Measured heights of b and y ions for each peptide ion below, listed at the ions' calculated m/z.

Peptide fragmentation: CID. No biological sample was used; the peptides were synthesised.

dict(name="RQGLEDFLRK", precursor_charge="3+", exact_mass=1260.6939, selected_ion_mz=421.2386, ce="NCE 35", peak_list=[(147.11, 3, "y1"), (171.60, 1, "b3++"), (208.65, 1, "y3++"), (228.14, 1, "b4++"), (282.19, 100, "y4++"), (285.17, 6, "b2"), (292.66, 1, "b5++"), (303.21, 10, "y2"), (339.70, 46, "y5++"), (342.19, 22, "b3"), (350.17, 3, "b6++"), (404.22, 9, "y6++"), (416.30, 21, "y3"), (455.27, 37, "b4"), (489.27, 2, "y8++"), (553.30, 1, "y9++"), (558.30, 26, "b9++"), (563.37, 16, "y4"), (584.32, 27, "b5"), (678.39, 22, "y5"), (699.34, 44, "b6"), (807.44, 4, "y6"), (846.41, 3, "b7")])

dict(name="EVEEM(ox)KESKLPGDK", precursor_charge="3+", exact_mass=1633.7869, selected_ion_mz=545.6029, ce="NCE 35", peak_list=[(372.72, 88, "y7++"), (416.21, 35, "y4"), (489.71, 12, "b8++"), (501.28, 24, "y9++"), (529.30, 18, "y5"), (574.80, 24, "y10++"), (639.32, 29, "y11++"), (657.39, 12, "y6"), (703.85, 100, "y12++"), (744.43, 29, "y7"), (753.38, 18, "y13++"), (762.33, 6, "b6"), (873.47, 24, "y8"), (891.38, 12, "b7")])

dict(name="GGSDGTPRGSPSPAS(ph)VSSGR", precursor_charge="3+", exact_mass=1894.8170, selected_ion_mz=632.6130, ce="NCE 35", peak_list=[(202.08, 3, "b3"), (203.61, 2, "y4++"), (317.11, 12, "b4"), (319.17, 5, "y3"), (336.64, 3, "y6++"), (372.16, 49, "y7++"), (374.13, 3, "b5"), (420.68, 100, "y8++"), (436.70, 2, "b10++"), (464.20, 10, "y9++"), (475.18, 10, "b6"), (485.22, 3, "b11++"), (505.27, 2, "y5"), (512.73, 32, "y10++"), (528.74, 29, "b12++"), (556.24, 14, "y11++"), (572.23, 5, "b7"), (577.27, 7, "b13++"), (584.75, 15, "y12++"), (612.78, 24, "b14++"), (662.80, 10, "y13++"), (672.27, 31, "y6"), (711.33, 92, "y14++"), (728.33, 5, "b8"), (743.31, 15, "y7"), (761.85, 15, "y15++"), (785.35, 3, "b9"), (789.33, 3, "b17++"), (790.36, 58, "y16++"), (832.85, 5, "b18++"), (840.36, 42, "y8"), (847.88, 36, "y17++"), (861.36, 5, "b19++"), (872.39, 17, "b10"), (891.39, 5, "y18++"), (927.39, 3, "y9"), (1024.45, 5, "y10"), (1056.47, 29, "b12")])

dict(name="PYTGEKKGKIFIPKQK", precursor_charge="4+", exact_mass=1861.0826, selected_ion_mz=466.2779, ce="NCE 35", peak_list=[(250.66, 12, "y4++"), (261.12, 11, "b2"), (275.17, 3, "y2"), (287.82, 2, "b8+++"), (307.21, 1, "y5++"), (330.52, 4, "b9+++"), (338.67, 1, "b6++"), (362.17, 5, "b3"), (368.21, 4, "b10+++"), (380.74, 1, "y6++"), (396.26, 12, "y10+++"), (403.27, 7, "y3"), (417.24, 9, "b11+++"), (419.19, 2, "b4"), (431.23, 3, "b8++"), (437.28, 6, "y7++"), (438.96, 44, "y11+++"), (454.93, 100, "b12+++"), (481.97, 14, "y12+++"), (487.28, 4, "b13+++"), (495.27, 8, "b9++"), (500.32, 54, "y4"), (501.33, 22, "y8++"), (529.84, 16, "y9++"), (529.98, 17, "b14+++"), (534.66, 86, "y14+++"), (548.24, 17, "b5"), (551.82, 23, "b10++"), (572.67, 17, "b15+++"), (589.02, 60, "y15+++"), (593.89, 15, "y10++"), (613.40, 5, "y5"), (625.35, 7, "b11++"), (657.93, 2, "y11++"), (676.33, 3, "b6"), (681.89, 17, "b12++"), (730.42, 1, "b13++"), (750.97, 3, "y13++"), (760.47, 4, "y6"), (794.47, 7, "b14++"), (801.49, 1, "y14++"), (873.56, 2, "y7")])